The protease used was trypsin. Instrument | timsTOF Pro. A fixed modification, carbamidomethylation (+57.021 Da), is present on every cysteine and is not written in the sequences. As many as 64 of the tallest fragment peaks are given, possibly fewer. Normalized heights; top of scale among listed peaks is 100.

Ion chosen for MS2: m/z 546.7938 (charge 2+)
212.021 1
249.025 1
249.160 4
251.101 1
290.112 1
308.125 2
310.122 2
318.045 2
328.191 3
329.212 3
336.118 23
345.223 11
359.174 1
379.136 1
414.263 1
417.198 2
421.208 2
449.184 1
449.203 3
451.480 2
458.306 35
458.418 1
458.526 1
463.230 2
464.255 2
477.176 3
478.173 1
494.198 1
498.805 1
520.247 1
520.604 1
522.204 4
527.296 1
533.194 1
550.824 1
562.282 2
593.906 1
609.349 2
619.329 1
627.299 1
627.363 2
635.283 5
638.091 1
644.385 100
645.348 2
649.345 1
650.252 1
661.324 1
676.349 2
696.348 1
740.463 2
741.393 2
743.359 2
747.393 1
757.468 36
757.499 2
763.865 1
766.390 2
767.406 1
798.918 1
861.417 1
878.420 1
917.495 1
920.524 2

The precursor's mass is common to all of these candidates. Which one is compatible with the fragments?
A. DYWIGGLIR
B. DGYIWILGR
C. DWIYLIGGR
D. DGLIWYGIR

Choice B, DGYIWILGR. Count of matched b and y ions: 2 for A, 8 for B, 0 for C and 2 for D.

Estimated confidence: high, 99%
Fragment annotation:
y3 345.223
y4 458.306
y5 644.385
y6 757.468
y7 920.524
b3 336.118
b4 449.203
b5 635.283
y5-NH3 627.363
a3 308.125
a4 421.208
internal YIW 463.230